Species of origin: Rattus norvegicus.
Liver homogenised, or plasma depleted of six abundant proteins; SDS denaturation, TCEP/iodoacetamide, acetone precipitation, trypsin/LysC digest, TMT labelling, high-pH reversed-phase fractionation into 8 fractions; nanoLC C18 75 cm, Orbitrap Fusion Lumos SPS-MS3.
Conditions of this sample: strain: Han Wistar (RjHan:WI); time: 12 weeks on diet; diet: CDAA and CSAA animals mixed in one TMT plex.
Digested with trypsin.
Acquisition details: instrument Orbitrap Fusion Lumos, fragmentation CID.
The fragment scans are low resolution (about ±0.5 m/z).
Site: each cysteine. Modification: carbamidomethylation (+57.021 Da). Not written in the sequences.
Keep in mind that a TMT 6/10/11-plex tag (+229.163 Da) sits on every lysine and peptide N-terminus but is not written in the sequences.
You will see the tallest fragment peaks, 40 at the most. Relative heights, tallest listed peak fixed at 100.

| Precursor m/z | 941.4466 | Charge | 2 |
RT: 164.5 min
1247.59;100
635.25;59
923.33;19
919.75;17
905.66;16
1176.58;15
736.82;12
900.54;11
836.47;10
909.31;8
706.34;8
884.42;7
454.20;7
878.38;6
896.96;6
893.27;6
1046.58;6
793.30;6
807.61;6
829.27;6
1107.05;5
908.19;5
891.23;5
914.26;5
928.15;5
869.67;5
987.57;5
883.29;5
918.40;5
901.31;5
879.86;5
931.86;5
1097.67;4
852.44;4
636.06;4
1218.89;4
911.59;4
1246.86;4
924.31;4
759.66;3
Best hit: M(+15.99)APYQGPDAAPGALDY [probable]
Modifications: oxidation on M1 | Formula: C81[13C]4H125N18[15N]O27S | Monoisotopic mass: 1880.8818 Da | Precursor mass error: -1.7 ppm | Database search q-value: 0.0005 | Stretches of unproven order: M1-Q5, P7-A9, P11-Y16
Marked peaks: {"635.25": "y6", "636.06": "y6 13C", "706.34": "y7", "836.47": "b5", "893.27": "b6", "1046.58": "y11", "1176.58": "b9", "1247.59": "b10"}